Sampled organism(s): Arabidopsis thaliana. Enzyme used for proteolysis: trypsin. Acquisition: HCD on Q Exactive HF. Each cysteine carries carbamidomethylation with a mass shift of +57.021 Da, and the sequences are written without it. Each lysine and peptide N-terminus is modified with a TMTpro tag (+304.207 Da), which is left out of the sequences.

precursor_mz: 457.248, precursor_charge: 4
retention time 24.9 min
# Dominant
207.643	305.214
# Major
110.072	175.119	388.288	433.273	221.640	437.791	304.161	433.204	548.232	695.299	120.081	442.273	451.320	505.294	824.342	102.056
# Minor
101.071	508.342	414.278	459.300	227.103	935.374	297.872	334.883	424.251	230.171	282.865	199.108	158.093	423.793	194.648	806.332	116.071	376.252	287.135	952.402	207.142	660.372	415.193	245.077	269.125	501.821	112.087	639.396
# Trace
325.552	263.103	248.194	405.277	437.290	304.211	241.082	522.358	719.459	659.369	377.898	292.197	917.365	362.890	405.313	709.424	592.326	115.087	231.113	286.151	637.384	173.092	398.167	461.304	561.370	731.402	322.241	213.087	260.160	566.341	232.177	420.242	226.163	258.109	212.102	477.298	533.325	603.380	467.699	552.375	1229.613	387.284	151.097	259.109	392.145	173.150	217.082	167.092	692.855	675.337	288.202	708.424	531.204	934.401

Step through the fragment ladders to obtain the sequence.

In neutral form, the 4+ precursor at m/z 457.248 has a mass of 1824.963 Da.

Stepping through the y ions from the C-terminus, beginning from water plus a proton (19.018):
y1 175.119: +156.101 = R
y2 304.161: +129.042 = E
y3 433.204: +129.043 = E
y4 548.232: +115.028 = D
y5 695.299: +147.067 = F
y6 824.342: +129.043 = E
y7 952.402: +128.060 = Q
Delta (MH+ - last y): 873.57 = a gap, perhaps H + K(+304.21), after taking off the terminal +304.21

These steps get as far as [gap 873.57]QEFDEER, leaving the gaps open.

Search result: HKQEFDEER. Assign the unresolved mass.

Gap 873.57 -> [+304.2071]-HK[+304.2071] (873.568)
Peptide mass: 1824.962 Da (calculated).

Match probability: 0.99
Marked peaks: [(175.119, "y1"), (304.161, "y2"), (433.204, "y3"), (548.232, "y4"), (695.299, "y5"), (824.342, "y6"), (952.402, "y7"), (692.855, "y8++"), (442.273, "b1"), (221.640, "b1++"), (437.791, "b2++"), (292.197, "b2+++"), (501.821, "b3++"), (334.883, "b3+++"), (566.341, "b4++"), (377.898, "b4+++"), (158.093, "y1-NH3"), (286.151, "y2-H2O"), (287.135, "y2-NH3"), (415.193, "y3-H2O"), (531.204, "y4-NH3"), (806.332, "y6-H2O"), (935.374, "y7-NH3"), (467.699, "y7-H2O++"), (414.278, "a1"), (217.082, "internal DE-CO"), (245.077, "internal DE"), (258.109, "internal QE"), (263.103, "internal FD"), (392.145, "internal EFD"), (561.370, "internal KQ"), (101.071, "imm. Q"), (102.056, "imm. E"), (110.072, "imm. H"), (112.087, "imm. R-NH3"), (120.081, "imm. F"), (305.214, "intact tag")]